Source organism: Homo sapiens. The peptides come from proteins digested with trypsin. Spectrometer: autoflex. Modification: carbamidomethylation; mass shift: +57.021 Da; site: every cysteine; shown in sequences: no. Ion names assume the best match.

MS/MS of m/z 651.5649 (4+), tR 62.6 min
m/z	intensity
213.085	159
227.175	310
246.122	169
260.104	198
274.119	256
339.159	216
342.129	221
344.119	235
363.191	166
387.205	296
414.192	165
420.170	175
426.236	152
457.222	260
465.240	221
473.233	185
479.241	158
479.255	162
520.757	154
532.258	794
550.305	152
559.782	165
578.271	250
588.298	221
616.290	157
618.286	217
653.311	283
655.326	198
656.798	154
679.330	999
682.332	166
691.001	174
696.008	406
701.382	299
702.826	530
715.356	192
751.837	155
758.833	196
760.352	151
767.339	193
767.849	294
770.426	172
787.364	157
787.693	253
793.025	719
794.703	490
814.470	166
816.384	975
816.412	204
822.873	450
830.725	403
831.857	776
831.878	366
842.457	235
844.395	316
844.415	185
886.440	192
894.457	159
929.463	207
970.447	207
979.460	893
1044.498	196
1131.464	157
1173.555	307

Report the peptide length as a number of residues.
Residue count: 21.

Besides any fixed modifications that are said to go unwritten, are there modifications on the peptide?
No reportable modification.

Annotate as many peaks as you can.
{"227.175": "b2", "260.104": "MQ internal", "274.119": "LC internal", "363.191": "b6-H2O^2+", "387.205": "b3", "420.170": "CMK internal", "465.240": "y7^2+", "532.258": "y4", "578.271": "y9-NH3^2+", "653.311": "y16^3+", "655.326": "PVVEET internal", "679.330": "y5", "696.008": "y17^3+", "702.826": "y11^2+", "758.833": "y12-NH3^2+", "767.339": "y12^2+", "793.025": "y19^3+", "814.470": "a7", "816.384": "y6", "822.873": "y13-H2O^2+", "830.725": "y20^3+", "831.878": "y13^2+", "842.457": "b7", "929.463": "y7", "970.447": "y16-H2O^2+", "979.460": "y16^2+", "1044.498": "y8"}

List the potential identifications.
LLCMKPVVEETMQDIHFHYGR 0.99

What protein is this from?
Antiviral innate immune response effector IFIT1 (IFIT1, P09914), residues 366 to 386.

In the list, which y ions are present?
y4, y5, y6, y7, y8, y11, y12, y13, y16, y17, y19 and y20.